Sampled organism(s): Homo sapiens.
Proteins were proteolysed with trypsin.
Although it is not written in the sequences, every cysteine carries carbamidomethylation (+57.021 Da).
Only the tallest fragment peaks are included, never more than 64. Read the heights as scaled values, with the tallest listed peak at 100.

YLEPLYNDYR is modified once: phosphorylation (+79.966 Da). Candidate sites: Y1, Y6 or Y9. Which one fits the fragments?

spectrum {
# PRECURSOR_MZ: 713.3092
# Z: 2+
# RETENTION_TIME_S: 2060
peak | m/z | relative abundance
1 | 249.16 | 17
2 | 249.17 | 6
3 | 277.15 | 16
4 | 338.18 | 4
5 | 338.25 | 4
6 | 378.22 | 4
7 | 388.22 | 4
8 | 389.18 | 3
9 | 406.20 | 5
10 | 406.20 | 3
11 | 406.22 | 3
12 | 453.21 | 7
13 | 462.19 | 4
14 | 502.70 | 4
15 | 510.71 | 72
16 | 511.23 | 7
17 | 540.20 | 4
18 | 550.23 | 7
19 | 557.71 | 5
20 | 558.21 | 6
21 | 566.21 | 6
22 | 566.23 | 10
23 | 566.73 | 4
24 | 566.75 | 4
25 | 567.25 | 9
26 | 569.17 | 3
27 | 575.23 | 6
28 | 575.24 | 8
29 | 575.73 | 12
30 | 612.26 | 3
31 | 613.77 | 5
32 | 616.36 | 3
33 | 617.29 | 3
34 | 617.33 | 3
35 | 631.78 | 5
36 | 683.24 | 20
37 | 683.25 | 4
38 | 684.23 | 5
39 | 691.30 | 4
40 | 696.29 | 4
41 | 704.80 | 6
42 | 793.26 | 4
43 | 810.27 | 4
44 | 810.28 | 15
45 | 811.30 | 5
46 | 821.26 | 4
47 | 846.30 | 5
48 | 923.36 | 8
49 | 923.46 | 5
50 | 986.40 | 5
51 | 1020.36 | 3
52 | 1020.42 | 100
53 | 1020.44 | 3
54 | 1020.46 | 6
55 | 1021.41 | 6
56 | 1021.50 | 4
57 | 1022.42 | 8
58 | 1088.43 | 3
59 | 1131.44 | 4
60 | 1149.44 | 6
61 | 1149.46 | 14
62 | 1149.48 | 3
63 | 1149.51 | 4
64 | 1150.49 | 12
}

The residue carrying it is Y6: YLEPLY[Phospho]NDYR. Modification at Y6 explains y2 at 338.18, y3 at 453.21 and y4 at 567.25; modification at Y9 does not. It is Y6, and not Y1, that fits b2 at 277.15, y7 2+ at 510.71 and y7 at 1020.42.

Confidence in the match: 0.99
Ions assigned:
- y7, 1020.42
- y7 2+, 510.71
- internal PLY[Phospho]ND, 683.24
- a2, 249.16
- b2, 277.15
- y5, 810.28
- y8, 1149.46
- y8-H2O 2+, 566.23
- y4, 567.25
- y6, 923.36
- y8 2+, 575.24
- y4-NH3, 550.23
- y3, 453.21
- precursor-NH3 2+, 704.80
- b3, 406.20
- internal PLY[Phospho]NDY, 846.30
- y9 2+, 631.78
- y8-NH3 2+, 566.73
- y5-NH3, 793.26
- y6 2+, 462.19
- y8-H2O, 1131.44
- y2, 338.18
- b8, 1088.43